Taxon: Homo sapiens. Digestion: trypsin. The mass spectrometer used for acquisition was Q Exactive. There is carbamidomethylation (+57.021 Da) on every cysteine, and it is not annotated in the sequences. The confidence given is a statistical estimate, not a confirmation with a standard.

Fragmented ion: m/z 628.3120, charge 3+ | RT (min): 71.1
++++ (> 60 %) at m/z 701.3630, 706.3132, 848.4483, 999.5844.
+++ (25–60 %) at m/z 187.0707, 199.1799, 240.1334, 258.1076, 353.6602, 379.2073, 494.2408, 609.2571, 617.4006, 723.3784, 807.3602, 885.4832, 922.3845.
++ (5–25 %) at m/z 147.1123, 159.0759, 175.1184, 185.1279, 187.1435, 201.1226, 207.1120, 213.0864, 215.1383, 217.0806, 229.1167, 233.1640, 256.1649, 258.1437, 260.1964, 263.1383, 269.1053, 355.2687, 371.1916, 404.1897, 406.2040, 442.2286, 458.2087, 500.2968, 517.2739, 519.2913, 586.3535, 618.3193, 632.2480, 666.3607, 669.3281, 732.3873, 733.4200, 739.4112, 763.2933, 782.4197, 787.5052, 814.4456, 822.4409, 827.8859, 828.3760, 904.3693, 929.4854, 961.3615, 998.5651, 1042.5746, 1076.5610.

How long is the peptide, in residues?
Peptide length = 17 residues.

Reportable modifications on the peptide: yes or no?
No, none.

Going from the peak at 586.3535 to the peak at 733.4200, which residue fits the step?
The spacing comes out at 147.0665. That corresponds to phenylalanine (F), residue mass 147.0684.

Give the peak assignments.
y1 175.1184, y3 379.2073, y5 609.2571, y6 706.3132, y6++ 353.6602, y7 807.3602, y8 922.3845, b3 355.2687, b6 586.3535, b7 733.4200, b8 848.4483, b10 1076.5610, y8-H2O 904.3693, b5-H2O++ 256.1649

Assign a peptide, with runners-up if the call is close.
{"KLLSSGFDIDTPDDFGR": 0.99}

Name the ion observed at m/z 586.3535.
m/z 586.3535 is assigned as b6, that is, the first 6 residues (KLLSSG), charge 1+.

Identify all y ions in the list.
y1, y3, y5, y6, y7 and y8.

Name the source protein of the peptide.
Serine/threonine-protein phosphatase 6 regulatory ankyrin repeat subunit A (ANKRD28, O15084), residues 390 to 406.